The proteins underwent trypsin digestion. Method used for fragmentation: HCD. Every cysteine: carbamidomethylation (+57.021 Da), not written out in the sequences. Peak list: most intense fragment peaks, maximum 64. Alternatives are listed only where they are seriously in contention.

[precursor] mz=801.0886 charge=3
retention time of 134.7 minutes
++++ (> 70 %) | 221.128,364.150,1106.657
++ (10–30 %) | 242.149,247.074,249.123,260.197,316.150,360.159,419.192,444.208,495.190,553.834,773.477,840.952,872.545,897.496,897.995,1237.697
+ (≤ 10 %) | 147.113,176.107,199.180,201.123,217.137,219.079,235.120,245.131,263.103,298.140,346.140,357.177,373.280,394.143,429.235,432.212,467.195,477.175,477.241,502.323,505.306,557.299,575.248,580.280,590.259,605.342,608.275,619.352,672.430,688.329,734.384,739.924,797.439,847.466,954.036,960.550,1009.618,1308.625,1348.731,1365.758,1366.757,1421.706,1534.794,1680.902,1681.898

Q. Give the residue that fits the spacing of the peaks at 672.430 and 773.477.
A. The gap is 101.047, which matches threonine (T), residue mass 101.048.

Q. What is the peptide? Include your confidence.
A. TFDMIISDLQMPHVTGIELLK
Estimated confidence: confident

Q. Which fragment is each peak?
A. y1 = 147.11, IS internal = 201.12, MI-CO internal = 217.14, DM-CO internal = 219.08, a2 = 221.13, PH internal = 235.12, LQ internal = 242.15, MI internal = 245.13, DM internal = 247.07, b2 = 249.12, y2 = 260.20, FD internal = 263.10, ISD-H2O internal = 298.14, ISD internal = 316.15, b3-H2O = 346.14, DLQ internal = 357.18, DMI internal = 360.16, b3 = 364.15, y3 = 373.28, FDM internal = 394.14, IISD internal = 429.24, SDLQ internal = 444.21, a4 = 467.20, b4 = 495.19, y4 = 502.32, y9^2 = 505.31, y10^2 = 553.83, a5 = 580.28, b5-H2O = 590.26, PHVTGI internal = 605.34, b5 = 608.28, y11^2 = 619.35, y6 = 672.43, y13^2 = 739.92, y7 = 773.48, y14^2 = 797.44, y15^2 = 840.95, y8 = 872.55, y16^2 = 897.50, y16^2 isotope = 898.00, y17^2 = 954.04, y10 = 1106.66, y11 = 1237.70, y12-NH3 = 1348.73, y12 = 1365.76, y12 isotope = 1366.76, y15 = 1680.90, y15 isotope = 1681.90

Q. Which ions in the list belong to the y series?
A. y1, y2, y3, y4, y6, y7, y8, y9, y10, y11, y12, y13, y14, y15, y16 and y17.

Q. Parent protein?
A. Fis family transcriptional regulator (AZI86_12160, A0A150WM96, Bdellovibrio bacteriovorus), residues 46 to 66; number of other genes with the same peptide: 3.

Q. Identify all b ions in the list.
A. b2, b3, b4 and b5.